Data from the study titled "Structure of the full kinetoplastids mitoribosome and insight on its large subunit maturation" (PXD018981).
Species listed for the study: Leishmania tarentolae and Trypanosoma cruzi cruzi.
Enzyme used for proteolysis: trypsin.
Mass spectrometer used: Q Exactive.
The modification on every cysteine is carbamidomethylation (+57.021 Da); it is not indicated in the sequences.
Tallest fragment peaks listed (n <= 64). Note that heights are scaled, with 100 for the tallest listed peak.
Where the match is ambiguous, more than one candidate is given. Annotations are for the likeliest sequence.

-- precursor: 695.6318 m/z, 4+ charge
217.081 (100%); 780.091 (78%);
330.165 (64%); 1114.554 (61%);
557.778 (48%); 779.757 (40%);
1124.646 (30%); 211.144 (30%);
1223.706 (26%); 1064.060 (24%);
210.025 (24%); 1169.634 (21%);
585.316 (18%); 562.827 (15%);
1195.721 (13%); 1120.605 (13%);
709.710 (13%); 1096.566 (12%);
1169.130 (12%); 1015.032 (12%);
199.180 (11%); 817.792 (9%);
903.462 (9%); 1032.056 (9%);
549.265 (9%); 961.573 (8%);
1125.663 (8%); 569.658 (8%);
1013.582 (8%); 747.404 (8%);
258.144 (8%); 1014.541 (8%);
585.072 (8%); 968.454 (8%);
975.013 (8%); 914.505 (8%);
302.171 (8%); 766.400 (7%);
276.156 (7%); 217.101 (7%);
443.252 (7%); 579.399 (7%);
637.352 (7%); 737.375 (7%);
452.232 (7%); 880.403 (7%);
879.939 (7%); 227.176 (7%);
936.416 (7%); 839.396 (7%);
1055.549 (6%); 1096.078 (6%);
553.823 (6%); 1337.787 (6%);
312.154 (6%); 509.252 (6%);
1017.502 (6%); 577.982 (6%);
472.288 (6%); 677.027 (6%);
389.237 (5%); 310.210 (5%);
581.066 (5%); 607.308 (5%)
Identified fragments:
y2 276.156
y3 389.237
y5 637.352
y6 766.400
y7 903.462
y7++ 452.232
y8 1017.502
y8++ 509.252
y9 1114.554
y9++ 557.778
y10++ 607.308
y15++ 879.939
y17++ 1014.541
y18++ 1064.060
y18+++ 709.710
y19++ 1120.605
y19+++ 747.404
y20++ 1169.130
y20+++ 779.757
b2 217.081
b3 330.165
b4 443.252
y2-H2O 258.144
y9-NH3++ 549.265
y18-NH3++ 1055.549
b3-H2O 312.154
a3 302.171
IL-CO internal 199.180
LP internal 211.144
IL internal 227.176
PLV internal 310.210
PLVIR internal 579.399
y20+++ iso1 780.091
y20++ iso1 1169.634
Interpretation: SEILPLVIRPPTSYVPNHETFLEK
Conf.: 0.99
Modified residues: none; Elemental formula: C129H203N31O37; Monoisotopic mass: 2778.4956 Da; Explained intensity: 68%; Bond coverage: 15 of 23; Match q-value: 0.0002; Observed mass: 2778.498 Da; Residues whose order the peaks leave open: S1-E2, I8-R9, P10-Y14, T20-F21, E23-K24